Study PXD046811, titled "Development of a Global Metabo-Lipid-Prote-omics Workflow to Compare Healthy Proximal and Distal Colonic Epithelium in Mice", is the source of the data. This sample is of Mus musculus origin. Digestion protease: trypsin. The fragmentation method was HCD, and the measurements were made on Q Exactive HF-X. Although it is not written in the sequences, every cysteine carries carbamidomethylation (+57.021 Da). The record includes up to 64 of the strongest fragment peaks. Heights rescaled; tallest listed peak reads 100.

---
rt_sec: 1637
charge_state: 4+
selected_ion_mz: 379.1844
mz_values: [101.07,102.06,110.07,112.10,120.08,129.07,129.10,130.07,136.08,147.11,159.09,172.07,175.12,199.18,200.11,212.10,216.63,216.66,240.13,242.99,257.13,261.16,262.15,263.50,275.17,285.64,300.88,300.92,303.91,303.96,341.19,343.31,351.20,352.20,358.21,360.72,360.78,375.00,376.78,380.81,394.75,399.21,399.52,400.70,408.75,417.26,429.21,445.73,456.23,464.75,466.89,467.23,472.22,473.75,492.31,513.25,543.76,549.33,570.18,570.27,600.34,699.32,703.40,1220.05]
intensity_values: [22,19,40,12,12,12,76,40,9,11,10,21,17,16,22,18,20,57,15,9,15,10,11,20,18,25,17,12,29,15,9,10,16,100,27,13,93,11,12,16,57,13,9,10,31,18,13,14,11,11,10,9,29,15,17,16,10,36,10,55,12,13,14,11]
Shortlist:
- VGNEKWTEGGGHSR	99%
Modified residues: none
Formula: C63H96N22O22
Mass error: +1.0 ppm
Explained intensity: 29%
Bonds covered: 8 of 13
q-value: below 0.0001
Protein match: Secretogranin-1 (Chgb, P16014)
Location: 117-130
Organism: Mus musculus
Stretches of unproven order: G2-T7
Interpreted peaks:
a(2)	129.10
y(6)	570.27
Imm-H	110.07
y(13)³⁺	472.22
y(6)²⁺	285.64
y(3)²⁺	200.11
internal-GGG	172.07
Imm-E	102.06
y(1)	175.12
y(5)	513.25
y(5)²⁺	257.13
internal-GNEK	429.21
y(3)	399.21
y(7)	699.32
y(2)	262.15
y(4)	456.23
Imm-W	159.09